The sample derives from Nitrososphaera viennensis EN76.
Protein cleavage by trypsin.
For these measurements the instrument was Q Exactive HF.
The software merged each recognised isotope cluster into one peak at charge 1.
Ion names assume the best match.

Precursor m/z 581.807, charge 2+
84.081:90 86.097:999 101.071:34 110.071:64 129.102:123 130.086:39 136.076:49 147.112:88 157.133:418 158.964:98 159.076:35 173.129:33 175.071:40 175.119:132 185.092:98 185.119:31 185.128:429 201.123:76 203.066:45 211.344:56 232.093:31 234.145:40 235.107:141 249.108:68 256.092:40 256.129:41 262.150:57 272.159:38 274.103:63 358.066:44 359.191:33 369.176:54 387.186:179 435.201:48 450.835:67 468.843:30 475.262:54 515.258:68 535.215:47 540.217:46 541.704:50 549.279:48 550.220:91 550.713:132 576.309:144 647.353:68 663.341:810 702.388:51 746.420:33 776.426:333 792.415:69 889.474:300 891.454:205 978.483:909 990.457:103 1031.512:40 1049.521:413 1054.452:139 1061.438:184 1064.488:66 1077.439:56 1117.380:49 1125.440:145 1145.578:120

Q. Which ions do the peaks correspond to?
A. immonium L/I = 86.097, a(2) = 157.133, int. AS = 159.076, int. IS-CO = 173.129, int. SD-CO = 175.071, y(1) = 175.119, b(2) = 185.128, int. IS = 201.123, int. SD = 203.066, int. ASD-H2O = 256.092, y(2) = 262.150, b(3) = 272.159, int. ASD = 274.103, a(4) = 359.191, b(4)-H2O = 369.176, b(4) = 387.186, y(4) = 475.262, y(5) = 576.309, y(6) = 663.341, y(7) = 776.426, y(8) = 891.454, y(9) = 978.483, y(10)-H2O = 1031.512, y(10) = 1049.521

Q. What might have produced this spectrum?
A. IASDISTNVSR
Assignment confidence: secure

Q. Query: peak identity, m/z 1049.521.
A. The m/z 1049.521 peak is y(10), meaning the last 10 residues (ASDISTNVSR), charge 1+.